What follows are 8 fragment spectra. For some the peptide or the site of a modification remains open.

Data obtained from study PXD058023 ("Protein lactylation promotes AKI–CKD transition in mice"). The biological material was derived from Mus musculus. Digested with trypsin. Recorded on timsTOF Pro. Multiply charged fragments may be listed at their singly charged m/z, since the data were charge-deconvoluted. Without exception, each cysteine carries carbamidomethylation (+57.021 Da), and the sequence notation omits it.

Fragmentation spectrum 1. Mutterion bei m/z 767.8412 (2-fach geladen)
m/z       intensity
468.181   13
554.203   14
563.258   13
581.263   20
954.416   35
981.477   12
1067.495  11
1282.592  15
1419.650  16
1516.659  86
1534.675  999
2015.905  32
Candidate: DHNTIWK[hydroxyisobutyryl]SCCK (toss-up)
Fragment annotation: {"554.203": "y4", "954.416": "y6", "1067.495": "y7", "1282.592": "y9", "1419.650": "y10", "468.181": "b4", "581.263": "b5", "981.477": "b7", "563.258": "b5-H2O", "1534.675": "parent"}

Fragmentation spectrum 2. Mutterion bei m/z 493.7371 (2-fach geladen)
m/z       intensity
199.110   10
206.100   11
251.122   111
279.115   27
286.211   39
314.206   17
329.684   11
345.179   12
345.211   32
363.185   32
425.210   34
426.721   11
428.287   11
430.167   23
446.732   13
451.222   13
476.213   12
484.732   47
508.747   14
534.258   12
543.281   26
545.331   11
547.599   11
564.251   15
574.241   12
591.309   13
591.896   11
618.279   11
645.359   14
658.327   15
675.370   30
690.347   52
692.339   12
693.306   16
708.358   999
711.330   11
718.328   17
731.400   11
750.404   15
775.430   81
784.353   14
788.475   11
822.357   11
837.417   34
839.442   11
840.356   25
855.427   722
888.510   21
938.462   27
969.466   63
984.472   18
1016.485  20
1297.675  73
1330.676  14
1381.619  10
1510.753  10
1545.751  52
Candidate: MFK[hydroxyisobutyryl]MSEK (very likely)
Precursor error: -1.6 ppm
Fragment annotation: {"363.185": "y3", "708.358": "y5", "855.427": "y6", "279.115": "b2", "711.330": "b5", "840.356": "b6", "345.179": "y3-H2O", "690.347": "y5-H2O", "837.417": "y6-H2O", "476.213": "b3-NH3", "693.306": "b5-H2O", "822.357": "b6-H2O", "251.122": "a2", "484.732": "parent-H2O++"}

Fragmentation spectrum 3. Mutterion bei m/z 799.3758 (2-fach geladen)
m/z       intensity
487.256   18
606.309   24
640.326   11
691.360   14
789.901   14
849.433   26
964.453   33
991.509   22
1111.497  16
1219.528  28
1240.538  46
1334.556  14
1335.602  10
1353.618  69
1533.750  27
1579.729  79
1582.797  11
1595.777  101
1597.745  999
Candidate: LMIEM[Oxidation]DGTENK[hydroxyisobutyryl]SK (toss-up)
Fragment annotation: {"691.360": "y5", "849.433": "y7", "964.453": "y8", "1111.497": "y9", "1240.538": "y10", "1353.618": "y11", "487.256": "b4", "1335.602": "y11-H2O", "1597.745": "parent"}

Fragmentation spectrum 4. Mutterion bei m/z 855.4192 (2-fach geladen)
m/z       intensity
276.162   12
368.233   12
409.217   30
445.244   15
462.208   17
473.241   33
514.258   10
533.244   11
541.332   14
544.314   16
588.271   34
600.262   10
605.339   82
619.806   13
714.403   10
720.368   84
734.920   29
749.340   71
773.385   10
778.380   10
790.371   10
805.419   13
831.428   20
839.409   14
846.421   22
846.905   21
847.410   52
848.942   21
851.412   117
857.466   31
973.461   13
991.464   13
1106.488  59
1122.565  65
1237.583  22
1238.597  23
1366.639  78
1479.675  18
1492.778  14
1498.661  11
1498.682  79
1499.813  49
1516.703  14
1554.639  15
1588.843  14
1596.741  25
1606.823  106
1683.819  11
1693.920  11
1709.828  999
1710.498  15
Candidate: LVMEDGK[hydroxyisobutyryl]MDPVAYR (very likely)
Precursor error: +4.3 ppm
Fragment annotation: {"409.217": "y3", "605.339": "y5", "720.368": "y6", "851.412": "y7", "1122.565": "y9", "1237.583": "y10", "1366.639": "y11", "749.340": "y12++", "1596.741": "y13", "473.241": "b4", "588.271": "b5", "1479.675": "y12-H2O", "790.371": "y13-NH3++", "846.421": "parent-H2O++", "846.905": "parent-NH3++", "1709.828": "parent"}

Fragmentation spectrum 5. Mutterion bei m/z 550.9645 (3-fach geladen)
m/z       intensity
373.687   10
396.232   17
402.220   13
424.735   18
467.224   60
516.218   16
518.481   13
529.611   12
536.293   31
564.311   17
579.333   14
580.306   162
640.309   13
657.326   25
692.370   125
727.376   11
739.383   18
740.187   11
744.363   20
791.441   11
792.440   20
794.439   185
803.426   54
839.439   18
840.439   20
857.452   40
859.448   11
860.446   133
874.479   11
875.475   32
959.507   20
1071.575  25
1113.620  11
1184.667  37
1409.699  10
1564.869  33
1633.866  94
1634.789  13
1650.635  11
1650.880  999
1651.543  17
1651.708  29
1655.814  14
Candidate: KIHYDSIK[hydroxyisobutyryl]LYER (very likely)
Precursor error: -3.7 ppm
Fragment annotation: {"467.224": "y3", "580.306": "y4", "794.439": "y5", "1409.699": "y10", "657.326": "b5", "744.363": "b6", "857.452": "b7", "1071.575": "b8", "536.293": "b8++", "1184.667": "b9", "640.309": "b5-NH3", "839.439": "b7-H2O", "1650.880": "parent", "840.439": "b7-H2O isotope"}

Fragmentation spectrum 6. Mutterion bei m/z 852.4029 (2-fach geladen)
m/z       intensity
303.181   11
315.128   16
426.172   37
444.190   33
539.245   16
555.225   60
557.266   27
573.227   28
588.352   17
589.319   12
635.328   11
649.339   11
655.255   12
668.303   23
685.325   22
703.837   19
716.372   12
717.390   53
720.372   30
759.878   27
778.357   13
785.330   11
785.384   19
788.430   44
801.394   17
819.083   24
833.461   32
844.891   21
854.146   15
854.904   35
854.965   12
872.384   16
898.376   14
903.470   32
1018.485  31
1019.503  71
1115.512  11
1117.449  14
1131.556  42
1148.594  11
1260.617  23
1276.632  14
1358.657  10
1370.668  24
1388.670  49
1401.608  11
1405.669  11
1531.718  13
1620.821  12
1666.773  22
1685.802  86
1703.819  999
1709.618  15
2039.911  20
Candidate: EWQELDDAEK[hydroxyisobutyryl]AQR (very likely)
Precursor error: +6.7 ppm
Fragment annotation: {"303.181": "y2", "588.352": "y4", "717.390": "y5", "788.430": "y6", "903.470": "y7", "1018.485": "y8", "1131.556": "y9", "1260.617": "y10", "1388.670": "y11", "444.190": "b3", "573.227": "b4", "1401.608": "b11", "1370.668": "y11-H2O", "426.172": "b3-H2O", "555.225": "b4-H2O", "668.303": "b5-H2O", "898.376": "b7-H2O"}

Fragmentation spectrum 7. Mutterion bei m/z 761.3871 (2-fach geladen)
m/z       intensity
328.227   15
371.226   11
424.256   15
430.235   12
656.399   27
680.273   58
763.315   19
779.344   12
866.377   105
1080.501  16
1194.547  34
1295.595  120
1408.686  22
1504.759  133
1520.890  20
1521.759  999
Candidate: LLTNK[hydroxyisobutyryl]SVSDDSEK (very likely)
Precursor error: +1.8 ppm
Fragment annotation: {"680.273": "y6", "779.344": "y7", "866.377": "y8", "1080.501": "y9", "1194.547": "y10", "1295.595": "y11", "1408.686": "y12", "328.227": "b3", "656.399": "b5", "424.256": "b4-H2O", "1521.759": "parent"}

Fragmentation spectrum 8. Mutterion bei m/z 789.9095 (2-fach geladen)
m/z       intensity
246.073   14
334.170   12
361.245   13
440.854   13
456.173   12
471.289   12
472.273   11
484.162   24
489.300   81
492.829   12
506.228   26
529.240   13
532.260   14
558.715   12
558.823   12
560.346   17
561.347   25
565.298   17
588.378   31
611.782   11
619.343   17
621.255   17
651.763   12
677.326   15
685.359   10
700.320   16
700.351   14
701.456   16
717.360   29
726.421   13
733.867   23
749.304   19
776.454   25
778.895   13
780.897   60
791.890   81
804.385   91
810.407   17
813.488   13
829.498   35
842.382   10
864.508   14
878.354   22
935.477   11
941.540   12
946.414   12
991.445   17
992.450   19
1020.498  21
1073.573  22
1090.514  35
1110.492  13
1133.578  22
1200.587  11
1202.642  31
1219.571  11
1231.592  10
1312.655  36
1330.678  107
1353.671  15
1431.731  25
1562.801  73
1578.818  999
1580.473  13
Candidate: FTQEDEQLVQK[hydroxyisobutyryl]K (very likely)
Precursor error: +6.8 ppm
Fragment annotation: {"361.245": "y2", "489.300": "y3", "588.378": "y4", "701.456": "y5", "829.498": "y6", "1073.573": "y8", "1202.642": "y9", "1330.678": "y10", "1431.731": "y11", "506.228": "b4", "621.255": "b5", "878.354": "b7", "991.445": "b8", "1090.514": "b9", "471.289": "y3-H2O", "472.273": "y3-NH3", "941.540": "y7-NH3", "1312.655": "y10-H2O", "780.897": "parent-H2O++", "992.450": "b8 isotope"}